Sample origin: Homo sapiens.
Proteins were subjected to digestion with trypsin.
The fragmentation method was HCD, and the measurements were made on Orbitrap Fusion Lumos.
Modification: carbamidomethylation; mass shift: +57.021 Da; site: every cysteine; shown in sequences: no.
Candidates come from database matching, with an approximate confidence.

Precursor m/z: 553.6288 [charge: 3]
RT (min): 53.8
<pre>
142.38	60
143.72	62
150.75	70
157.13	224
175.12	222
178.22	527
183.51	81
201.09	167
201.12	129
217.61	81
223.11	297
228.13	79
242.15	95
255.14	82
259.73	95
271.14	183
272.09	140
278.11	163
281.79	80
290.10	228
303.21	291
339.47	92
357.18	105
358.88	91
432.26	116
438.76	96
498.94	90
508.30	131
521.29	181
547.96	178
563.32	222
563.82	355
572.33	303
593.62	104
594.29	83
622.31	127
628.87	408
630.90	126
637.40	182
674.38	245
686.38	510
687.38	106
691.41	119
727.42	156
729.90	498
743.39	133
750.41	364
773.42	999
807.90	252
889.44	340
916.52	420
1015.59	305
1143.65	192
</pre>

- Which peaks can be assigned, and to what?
  175.12 (y1), 201.09 (b2), 228.13 (internal-QV), 242.15 (internal-IQ), 272.09 (internal-SSD-H2O), 290.10 (internal-SSD), 303.21 (y2), 357.18 (internal-DIQ), 432.26 (y3), 508.30 (y7(2+)), 563.32 (y8-H2O(2+)), 563.82 (y8-NH3(2+)), 572.33 (y8(2+)), 628.87 (y9(2+)), 674.38 (y5), 686.38 (y10(2+)), 729.90 (y11(2+)), 773.42 (y12(2+)), 916.52 (y6), 1015.59 (y7), 1143.65 (y8)

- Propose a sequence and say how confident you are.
  (ac)-ASSDIQVK(gg)ELEKR (prob. 99%)

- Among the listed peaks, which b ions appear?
  b2.